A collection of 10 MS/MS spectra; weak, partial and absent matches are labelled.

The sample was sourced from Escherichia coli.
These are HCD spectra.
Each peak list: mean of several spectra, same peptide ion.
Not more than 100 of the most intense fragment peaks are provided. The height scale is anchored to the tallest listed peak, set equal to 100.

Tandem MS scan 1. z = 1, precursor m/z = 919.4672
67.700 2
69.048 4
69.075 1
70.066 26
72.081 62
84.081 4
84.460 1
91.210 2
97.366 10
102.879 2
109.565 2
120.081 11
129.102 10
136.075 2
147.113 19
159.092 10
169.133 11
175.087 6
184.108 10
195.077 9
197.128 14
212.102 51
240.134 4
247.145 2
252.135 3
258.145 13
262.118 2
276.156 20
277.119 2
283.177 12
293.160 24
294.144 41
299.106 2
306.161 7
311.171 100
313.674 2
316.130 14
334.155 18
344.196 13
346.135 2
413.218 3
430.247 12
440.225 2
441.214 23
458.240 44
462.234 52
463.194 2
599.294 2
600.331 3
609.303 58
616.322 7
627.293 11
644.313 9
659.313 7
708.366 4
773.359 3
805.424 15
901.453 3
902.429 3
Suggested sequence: NPVFWEK - 0.99
Calculated monoisotopic mass: 918.4600 Da
Fragment assignments: 70.07 -> imm. P; 72.08 -> imm. V; 84.08 -> imm. K-17; 120.08 -> imm. F; 129.10 -> y1-18; 147.11 -> y1; 159.09 -> imm. W; 169.13 -> int(PV-28); 184.11 -> a2; 197.13 -> int(PV); 212.10 -> b2; 247.15 -> int(VF); 258.15 -> y2-18; 276.16 -> y2; 283.18 -> a3; 306.16 -> int(FW-28); 311.17 -> b3; 316.13 -> int(WE); 334.16 -> int(FW); 344.20 -> int(PVF); 430.25 -> a4; 440.23 -> b4-18; 441.21 -> b4-17; 458.24 -> b4; 462.23 -> y3; 463.19 -> int(FWE); 609.30 -> y4; 616.32 -> a5; 627.29 -> b5-17; 644.31 -> b5; 659.31 -> int(PVFWE); 708.37 -> y5; 773.36 -> b6; 805.42 -> y6; 901.45 -> p-18

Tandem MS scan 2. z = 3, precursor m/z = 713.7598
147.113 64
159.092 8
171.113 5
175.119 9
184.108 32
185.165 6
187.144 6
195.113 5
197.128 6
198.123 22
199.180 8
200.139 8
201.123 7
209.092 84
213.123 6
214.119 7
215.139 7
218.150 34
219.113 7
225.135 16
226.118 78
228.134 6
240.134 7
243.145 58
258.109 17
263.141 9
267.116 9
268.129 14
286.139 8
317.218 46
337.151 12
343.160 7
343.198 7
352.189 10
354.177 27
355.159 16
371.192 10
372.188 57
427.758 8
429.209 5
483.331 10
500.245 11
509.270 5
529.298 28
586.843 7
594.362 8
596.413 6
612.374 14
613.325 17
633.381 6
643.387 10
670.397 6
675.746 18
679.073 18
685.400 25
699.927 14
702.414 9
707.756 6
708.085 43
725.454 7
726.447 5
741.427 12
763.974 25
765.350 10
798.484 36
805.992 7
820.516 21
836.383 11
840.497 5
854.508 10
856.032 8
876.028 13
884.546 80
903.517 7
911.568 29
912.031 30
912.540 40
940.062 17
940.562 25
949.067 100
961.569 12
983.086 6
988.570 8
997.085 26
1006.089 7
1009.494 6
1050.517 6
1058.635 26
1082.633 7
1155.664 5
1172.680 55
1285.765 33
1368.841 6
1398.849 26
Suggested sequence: NKEGALKLINFLLRPDVAK - 0.99
Calculated monoisotopic mass: 2138.2576 Da
Fragment assignments: 147.11 -> y1; 171.11 -> int(VA); 200.14 -> y2-18; 201.12 -> y2-17; 218.15 -> y2; 225.14 -> b2-18; 226.12 -> b2-17; 228.13 -> int(IN); 243.15 -> b2; 258.11 -> int(EGA); 286.14 -> int(DVA); 317.22 -> y3; 354.18 -> b3-18; 355.16 -> b3-17; 371.19 -> int(EGAL); 372.19 -> b3; 427.76 -> b8(2+); 429.21 -> b4; 500.25 -> b5; 529.30 -> y5; 586.84 -> y10(2+); 613.33 -> b6; 643.39 -> y11(2+); 675.75 -> y18(3+); 685.40 -> y6; 699.93 -> y12(2+); 707.76 -> p-18(3+); 708.09 -> p-17(3+); 741.43 -> b7; 763.97 -> y13(2+); 798.48 -> y7; 805.99 -> b14(2+); 820.52 -> y14(2+); 854.51 -> b8; 856.03 -> y15(2+); 876.03 -> y16-17(2+); 884.55 -> y16(2+); 903.52 -> b16-17(2+); 911.57 -> y8; 912.03 -> b16(2+); 912.54 -> b16(2+) isotope; 940.06 -> y17-18(2+); 940.56 -> y17-17(2+); 949.07 -> y17(2+); 961.57 -> b17(2+); 988.57 -> b18-17(2+); 997.09 -> b18(2+); 1058.64 -> y9; 1172.68 -> y10; 1285.77 -> y11; 1398.85 -> y12

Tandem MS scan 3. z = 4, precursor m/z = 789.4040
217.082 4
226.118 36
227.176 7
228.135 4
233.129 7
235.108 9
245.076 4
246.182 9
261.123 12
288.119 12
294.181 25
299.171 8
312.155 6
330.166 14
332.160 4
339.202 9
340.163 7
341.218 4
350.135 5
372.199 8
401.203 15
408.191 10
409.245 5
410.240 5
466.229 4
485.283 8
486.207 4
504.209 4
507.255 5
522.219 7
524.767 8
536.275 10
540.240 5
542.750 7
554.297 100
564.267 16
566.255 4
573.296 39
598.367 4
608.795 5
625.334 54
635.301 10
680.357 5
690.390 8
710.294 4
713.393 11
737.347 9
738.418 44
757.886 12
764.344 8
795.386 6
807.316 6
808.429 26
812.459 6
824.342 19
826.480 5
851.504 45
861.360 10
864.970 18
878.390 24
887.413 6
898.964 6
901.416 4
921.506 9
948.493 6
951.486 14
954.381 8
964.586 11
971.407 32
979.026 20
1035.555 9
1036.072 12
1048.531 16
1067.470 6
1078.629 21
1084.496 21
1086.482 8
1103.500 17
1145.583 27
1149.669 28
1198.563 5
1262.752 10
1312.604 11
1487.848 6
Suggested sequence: NPPAGEEEFLLDLLTN(deam)RVPPGVDEAAYVK - 0.45; alternatively N(deam)PPAGEEEFLLDLLTNRVPPGVDEAAYVK - 0.45
Too few site-determining ions to place the modification firmly.
Fragment assignments for the first candidate: 226.12 -> int(PAG); 246.18 -> y2; 294.18 -> int(VPP); 312.16 -> int(LTN(deam)-18); 330.17 -> int(LTN(deam)); 409.25 -> y3; 466.23 -> int(PPGVD); 524.77 -> y10(2+); 566.26 -> b6; 573.30 -> y11(2+); 680.36 -> y6; 795.39 -> y7; 807.32 -> b8-17; 824.34 -> b8; 951.49 -> y9; 954.38 -> b9-17; 971.41 -> b9; 1048.53 -> y10; 1067.47 -> b10-17; 1084.50 -> b10; 1145.58 -> y11; 1312.60 -> b12

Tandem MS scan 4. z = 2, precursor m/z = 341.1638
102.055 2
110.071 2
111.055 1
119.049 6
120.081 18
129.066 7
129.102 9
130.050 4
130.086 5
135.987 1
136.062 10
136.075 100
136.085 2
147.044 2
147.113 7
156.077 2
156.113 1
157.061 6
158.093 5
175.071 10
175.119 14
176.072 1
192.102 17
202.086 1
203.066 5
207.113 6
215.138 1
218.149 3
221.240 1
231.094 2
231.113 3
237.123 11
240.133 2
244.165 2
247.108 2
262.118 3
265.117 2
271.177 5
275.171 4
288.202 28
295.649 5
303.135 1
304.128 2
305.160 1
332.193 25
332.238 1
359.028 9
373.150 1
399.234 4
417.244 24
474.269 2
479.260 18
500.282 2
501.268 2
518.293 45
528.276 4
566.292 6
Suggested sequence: N(deam)SFGGAK - 0.99
Calculated monoisotopic mass: 680.3130 Da
Fragment assignments: 120.08 -> imm. F; 129.10 -> y1-18; 130.09 -> y1-17; 147.11 -> y1; 175.07 -> a2; 176.07 -> a2 isotope; 203.07 -> b2; 218.15 -> y2; 240.13 -> y5(2+); 262.12 -> int(FGG); 275.17 -> y3; 332.19 -> y4; 479.26 -> y5; 566.29 -> y6

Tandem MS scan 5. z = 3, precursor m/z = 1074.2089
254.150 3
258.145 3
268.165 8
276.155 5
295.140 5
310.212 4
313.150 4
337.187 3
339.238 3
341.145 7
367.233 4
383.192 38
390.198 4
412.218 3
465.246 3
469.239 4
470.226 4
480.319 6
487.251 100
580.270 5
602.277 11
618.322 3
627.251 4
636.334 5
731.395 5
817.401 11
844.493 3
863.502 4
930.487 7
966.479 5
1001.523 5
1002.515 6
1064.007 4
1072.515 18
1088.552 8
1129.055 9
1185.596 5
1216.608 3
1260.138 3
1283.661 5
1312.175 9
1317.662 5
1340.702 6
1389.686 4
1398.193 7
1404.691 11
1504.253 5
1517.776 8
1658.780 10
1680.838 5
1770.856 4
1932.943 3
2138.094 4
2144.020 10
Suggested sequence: NTPIGDGPVLLPDNHYLSTQSALSKDPNEK - 0.99
Calculated monoisotopic mass: 3219.6048 Da
Fragment assignments: 254.15 -> int(GPV); 258.15 -> y2-18; 268.17 -> int(PIG); 276.16 -> y2; 295.14 -> b3-18; 310.21 -> int(PVL); 313.15 -> b3; 341.15 -> int(PNE); 367.23 -> int(GPVL); 383.19 -> int(PIGD); 390.20 -> y3; 465.25 -> b5-18; 469.24 -> y4-18; 470.23 -> y4-17; 487.25 -> y4; 580.27 -> b6-18; 602.28 -> y5; 627.25 -> int(PDNHY); 817.40 -> y7; 930.49 -> y8; 966.48 -> y17(2+); 1001.52 -> y9; 1002.52 -> y28(3+); 1064.01 -> y19-17(2+); 1072.52 -> y19(2+); 1088.55 -> y10; 1129.06 -> y20(2+); 1185.60 -> y21(2+); 1216.61 -> y11; 1283.66 -> y23(2+); 1312.18 -> y24(2+); 1317.66 -> y12; 1389.69 -> y26-17(2+); 1398.19 -> y26(2+); 1404.69 -> y13; 1517.78 -> y14; 1680.84 -> y15; 2144.02 -> y19

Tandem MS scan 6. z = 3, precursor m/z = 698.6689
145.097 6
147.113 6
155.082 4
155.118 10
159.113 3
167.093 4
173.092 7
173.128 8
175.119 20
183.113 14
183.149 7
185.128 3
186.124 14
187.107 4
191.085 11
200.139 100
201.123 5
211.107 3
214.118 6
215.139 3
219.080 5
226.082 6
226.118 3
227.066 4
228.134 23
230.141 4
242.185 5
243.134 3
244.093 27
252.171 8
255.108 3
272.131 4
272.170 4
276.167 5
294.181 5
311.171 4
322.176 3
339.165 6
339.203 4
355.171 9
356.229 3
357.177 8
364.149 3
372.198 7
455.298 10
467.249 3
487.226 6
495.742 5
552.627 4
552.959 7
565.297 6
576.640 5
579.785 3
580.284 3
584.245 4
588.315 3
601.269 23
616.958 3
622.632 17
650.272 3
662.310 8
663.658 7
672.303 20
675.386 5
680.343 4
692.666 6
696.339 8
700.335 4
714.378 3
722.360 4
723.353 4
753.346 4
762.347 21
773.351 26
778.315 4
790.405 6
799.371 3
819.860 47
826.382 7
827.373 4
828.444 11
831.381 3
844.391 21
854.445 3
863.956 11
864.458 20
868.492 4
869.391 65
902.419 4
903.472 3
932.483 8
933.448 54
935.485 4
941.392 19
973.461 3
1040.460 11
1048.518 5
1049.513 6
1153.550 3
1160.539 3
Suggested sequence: N(deam)IKVDEAGFEAAMEEQRR - 0.99
Calculated monoisotopic mass: 2092.9848 Da
Fragment assignments: 175.12 -> y1; 201.12 -> a2; 211.11 -> b2-18; 230.14 -> y3(2+); 339.20 -> b3-18; 487.23 -> y8-17(2+); 495.74 -> y8(2+); 588.32 -> y4; 622.63 -> y16(3+); 662.31 -> y11(2+); 692.67 -> p-18(3+); 700.34 -> b6; 753.35 -> y13-18(2+); 762.35 -> y13(2+); 819.86 -> y14(2+); 831.38 -> y6-17; 869.39 -> y15(2+); 902.42 -> y7-17; 933.45 -> y16(2+); 973.46 -> y8-17

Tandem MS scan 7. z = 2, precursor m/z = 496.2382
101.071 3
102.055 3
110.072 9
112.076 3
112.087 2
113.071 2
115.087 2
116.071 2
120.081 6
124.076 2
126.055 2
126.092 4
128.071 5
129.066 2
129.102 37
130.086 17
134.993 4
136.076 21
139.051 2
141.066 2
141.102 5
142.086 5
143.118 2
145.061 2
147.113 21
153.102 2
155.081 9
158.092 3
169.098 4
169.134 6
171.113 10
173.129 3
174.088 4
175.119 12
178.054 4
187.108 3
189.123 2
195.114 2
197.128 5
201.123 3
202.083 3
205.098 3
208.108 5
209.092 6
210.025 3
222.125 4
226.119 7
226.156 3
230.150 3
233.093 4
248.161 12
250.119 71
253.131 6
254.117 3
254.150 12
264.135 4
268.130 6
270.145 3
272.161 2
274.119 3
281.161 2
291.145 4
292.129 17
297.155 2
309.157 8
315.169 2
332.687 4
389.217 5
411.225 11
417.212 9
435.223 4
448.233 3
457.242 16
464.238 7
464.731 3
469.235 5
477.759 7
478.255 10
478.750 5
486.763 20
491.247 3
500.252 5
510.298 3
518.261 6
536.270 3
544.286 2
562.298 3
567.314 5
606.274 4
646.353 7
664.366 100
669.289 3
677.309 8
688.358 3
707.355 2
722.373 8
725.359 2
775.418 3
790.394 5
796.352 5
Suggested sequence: NSLADAESGK - 0.90
Calculated monoisotopic mass: 990.4618 Da
Fragment assignments: 102.06 -> imm. E; 129.10 -> y1-18; 130.09 -> y1-17; 147.11 -> y1; 174.09 -> a2; 187.11 -> y2-17; 202.08 -> b2; 297.16 -> b3-18; 315.17 -> b3; 491.25 -> y5; 606.27 -> y6; 677.31 -> y7; 790.39 -> y8

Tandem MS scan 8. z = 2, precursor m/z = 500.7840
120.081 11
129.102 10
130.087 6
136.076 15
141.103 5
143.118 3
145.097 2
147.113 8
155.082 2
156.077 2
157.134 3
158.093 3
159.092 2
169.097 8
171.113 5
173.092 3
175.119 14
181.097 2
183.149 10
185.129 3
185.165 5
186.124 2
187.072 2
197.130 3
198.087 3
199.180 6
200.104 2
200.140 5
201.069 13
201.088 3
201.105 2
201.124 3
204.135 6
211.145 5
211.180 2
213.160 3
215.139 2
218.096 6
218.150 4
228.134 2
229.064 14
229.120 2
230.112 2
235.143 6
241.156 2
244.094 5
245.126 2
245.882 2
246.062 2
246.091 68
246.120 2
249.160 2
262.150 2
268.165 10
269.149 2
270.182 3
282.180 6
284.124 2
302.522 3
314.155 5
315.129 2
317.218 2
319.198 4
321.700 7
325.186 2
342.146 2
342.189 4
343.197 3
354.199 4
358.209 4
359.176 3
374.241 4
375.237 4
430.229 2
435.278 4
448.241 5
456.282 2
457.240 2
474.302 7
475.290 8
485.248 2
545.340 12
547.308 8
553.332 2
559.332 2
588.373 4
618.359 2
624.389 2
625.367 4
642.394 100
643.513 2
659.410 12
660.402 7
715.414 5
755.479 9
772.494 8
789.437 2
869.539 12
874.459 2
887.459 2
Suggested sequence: MNIPAVLSR - 0.99
Calculated monoisotopic mass: 999.5535 Da
Fragment assignments: 141.10 -> int(PA-28); 143.12 -> int(AV-28); 158.09 -> y1-17; 169.10 -> int(PA); 171.11 -> int(AV); 175.12 -> y1; 183.15 -> int(IP-28); 185.17 -> int(VL-28); 200.14 -> int(NI-28); 201.12 -> int(LS); 211.15 -> int(IP); 213.16 -> int(VL); 218.10 -> a2; 228.13 -> int(NI); 229.06 -> b2-17; 245.13 -> y2-17; 246.09 -> b2; 262.15 -> y2; 268.17 -> int(PAV); 282.18 -> int(IPA); 321.70 -> y6(2+); 325.19 -> int(NIP); 342.15 -> b3-17; 358.21 -> y3-17; 359.18 -> b3; 375.24 -> y3; 474.30 -> y4; 545.34 -> y5; 624.39 -> y6-18; 625.37 -> y6-17; 642.39 -> y6; 755.48 -> y7

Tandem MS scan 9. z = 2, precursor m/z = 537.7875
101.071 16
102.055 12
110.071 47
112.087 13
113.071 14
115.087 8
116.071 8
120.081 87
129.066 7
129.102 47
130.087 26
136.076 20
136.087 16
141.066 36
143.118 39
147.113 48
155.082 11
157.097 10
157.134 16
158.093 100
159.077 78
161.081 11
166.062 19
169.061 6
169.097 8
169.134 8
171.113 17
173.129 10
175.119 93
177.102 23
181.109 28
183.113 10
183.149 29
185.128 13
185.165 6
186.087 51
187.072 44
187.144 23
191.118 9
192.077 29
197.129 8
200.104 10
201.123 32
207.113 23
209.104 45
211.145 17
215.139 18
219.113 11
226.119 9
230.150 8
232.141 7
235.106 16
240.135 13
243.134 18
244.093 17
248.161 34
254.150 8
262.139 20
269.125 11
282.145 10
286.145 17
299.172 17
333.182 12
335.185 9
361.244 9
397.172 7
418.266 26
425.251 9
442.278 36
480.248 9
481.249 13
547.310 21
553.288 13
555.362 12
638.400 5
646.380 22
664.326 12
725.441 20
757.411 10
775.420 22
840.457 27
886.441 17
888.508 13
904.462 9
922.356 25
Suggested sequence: N(deam)ALEVEGLTK - 0.99
Calculated monoisotopic mass: 1073.5605 Da
Fragment assignments: 102.06 -> imm. E; 129.10 -> y1-18; 130.09 -> y1-17; 147.11 -> y1; 159.08 -> a2; 169.06 -> b2-18; 187.07 -> b2; 230.15 -> y2-18; 248.16 -> y2; 282.15 -> b3-18; 286.15 -> int(VEG); 361.24 -> y3; 418.27 -> y4; 547.31 -> y5; 646.38 -> y6; 757.41 -> y7-18; 775.42 -> y7; 888.51 -> y8

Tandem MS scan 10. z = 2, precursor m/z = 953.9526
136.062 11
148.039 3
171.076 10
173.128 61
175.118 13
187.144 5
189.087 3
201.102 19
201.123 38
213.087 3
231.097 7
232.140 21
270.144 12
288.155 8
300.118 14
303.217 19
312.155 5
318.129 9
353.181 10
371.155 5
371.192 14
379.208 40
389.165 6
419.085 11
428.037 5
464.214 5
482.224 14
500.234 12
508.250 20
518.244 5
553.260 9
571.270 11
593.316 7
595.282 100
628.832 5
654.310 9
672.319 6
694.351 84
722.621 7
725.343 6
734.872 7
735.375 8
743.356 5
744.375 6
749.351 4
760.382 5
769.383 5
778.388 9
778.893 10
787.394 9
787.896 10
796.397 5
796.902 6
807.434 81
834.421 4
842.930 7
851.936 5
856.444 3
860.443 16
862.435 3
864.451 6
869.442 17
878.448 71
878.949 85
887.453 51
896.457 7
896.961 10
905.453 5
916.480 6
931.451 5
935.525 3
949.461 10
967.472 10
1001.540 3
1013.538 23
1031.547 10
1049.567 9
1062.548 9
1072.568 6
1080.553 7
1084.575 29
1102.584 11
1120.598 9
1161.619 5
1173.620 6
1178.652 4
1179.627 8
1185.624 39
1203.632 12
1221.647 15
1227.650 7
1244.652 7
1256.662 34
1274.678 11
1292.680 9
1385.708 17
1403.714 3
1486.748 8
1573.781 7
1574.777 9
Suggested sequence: MSLS(ph)TEATAKIVSEFGR - 0.55; alternatively MS(ph)LSTEATAKIVSEFGR - 0.35; alternatively MSLST(ph)EATAKIVSEFGR - 0.10
Too few site-determining ions to place the modification firmly.
Fragment assignments for the first candidate: 175.12 -> y1; 232.14 -> y2; 379.21 -> y3; 508.25 -> y4; 595.28 -> y5; 694.35 -> y6; 807.43 -> y7; 935.53 -> y8; 1161.62 -> y11-17; 1178.65 -> y11